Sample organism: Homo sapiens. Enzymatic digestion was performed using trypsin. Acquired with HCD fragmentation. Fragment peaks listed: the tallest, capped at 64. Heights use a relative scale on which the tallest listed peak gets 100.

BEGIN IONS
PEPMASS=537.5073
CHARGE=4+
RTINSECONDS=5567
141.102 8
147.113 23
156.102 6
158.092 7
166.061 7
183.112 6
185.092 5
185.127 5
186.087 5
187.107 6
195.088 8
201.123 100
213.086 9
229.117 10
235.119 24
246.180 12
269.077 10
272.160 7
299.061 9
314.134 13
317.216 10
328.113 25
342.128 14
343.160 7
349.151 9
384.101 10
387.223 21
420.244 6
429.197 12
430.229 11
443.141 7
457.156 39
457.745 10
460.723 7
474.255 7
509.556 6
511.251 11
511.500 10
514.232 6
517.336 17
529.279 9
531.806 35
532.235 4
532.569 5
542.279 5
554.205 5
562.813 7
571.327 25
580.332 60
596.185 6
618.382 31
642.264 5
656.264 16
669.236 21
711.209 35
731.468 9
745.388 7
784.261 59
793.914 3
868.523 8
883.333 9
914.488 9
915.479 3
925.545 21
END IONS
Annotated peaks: y1 (147.113); y2 (246.180); int SLA (272.160); y3 (317.216); int PDD (328.113); int EPD (342.128); y11+++ (387.223); y12+++ (420.244); int PHGH (429.197); int EPDD (457.156); y5 (517.336); y15+++ (529.279); y10++ (531.806); int PHGHI (542.279); y11-H2O++ (571.327); y11++ (580.332); y6 (618.382); y7 (731.468); y8 (868.523); y9 (925.545)
Sequence: (+43.01)-MEEEPDDVPHGHITSLAVK [99%]
Modifications: carbamylation on the N-terminus; Monoisotopic mass: 2146.0001 Da; Precursor error: +0.0 ppm; Share of listed intensity explained: 42%; From protein: N-alpha-acetyltransferase 11 (NAA11, Q9BSU3); Position in protein: 60-78; Neutral mass: 2146.000 Da